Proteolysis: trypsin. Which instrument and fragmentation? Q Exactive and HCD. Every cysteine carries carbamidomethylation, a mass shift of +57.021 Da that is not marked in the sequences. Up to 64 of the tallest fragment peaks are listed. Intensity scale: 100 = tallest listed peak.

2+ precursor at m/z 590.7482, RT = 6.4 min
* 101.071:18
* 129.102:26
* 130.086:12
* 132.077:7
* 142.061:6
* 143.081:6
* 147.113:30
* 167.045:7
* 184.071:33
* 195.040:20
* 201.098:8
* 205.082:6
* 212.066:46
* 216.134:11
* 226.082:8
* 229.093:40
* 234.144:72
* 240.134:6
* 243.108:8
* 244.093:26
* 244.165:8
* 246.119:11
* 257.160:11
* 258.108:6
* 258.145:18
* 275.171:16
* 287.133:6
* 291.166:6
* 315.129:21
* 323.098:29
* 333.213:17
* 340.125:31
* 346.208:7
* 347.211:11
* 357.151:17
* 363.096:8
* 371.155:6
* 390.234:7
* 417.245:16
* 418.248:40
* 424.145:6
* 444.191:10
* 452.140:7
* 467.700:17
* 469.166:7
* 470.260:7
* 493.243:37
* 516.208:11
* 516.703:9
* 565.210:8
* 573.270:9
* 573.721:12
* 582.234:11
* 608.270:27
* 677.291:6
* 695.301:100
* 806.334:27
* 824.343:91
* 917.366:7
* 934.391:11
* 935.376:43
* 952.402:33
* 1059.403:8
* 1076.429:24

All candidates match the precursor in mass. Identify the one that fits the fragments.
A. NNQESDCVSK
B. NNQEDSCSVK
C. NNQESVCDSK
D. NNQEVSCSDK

Answer: A
The matched b and y ions number 10 for A, 8 for B, 8 for C and 6 for D.

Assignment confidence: 99%
Assigned peaks:
* 101.071 = imm(Q)
* 129.102 = y1-H2O
* 130.086 = y1-NH3
* 147.113 = y1
* 201.098 = a2
* 212.066 = b2-NH3
* 216.134 = y2-H2O
* 229.093 = b2
* 234.144 = y2
* 243.108 = internal-NQ
* 258.108 = internal-QE
* 333.213 = y3
* 340.125 = b3-NH3
* 357.151 = b3
* 363.096 = internal-SDC
* 467.700 = y8-H2O^2
* 469.166 = b4-NH3
* 493.243 = y4
* 582.234 = precursor-NH3^2
* 608.270 = y5
* 677.291 = y6-H2O
* 695.301 = y6
* 806.334 = y7-H2O
* 824.343 = y7
* 934.391 = y8-H2O
* 935.376 = y8-NH3
* 952.402 = y8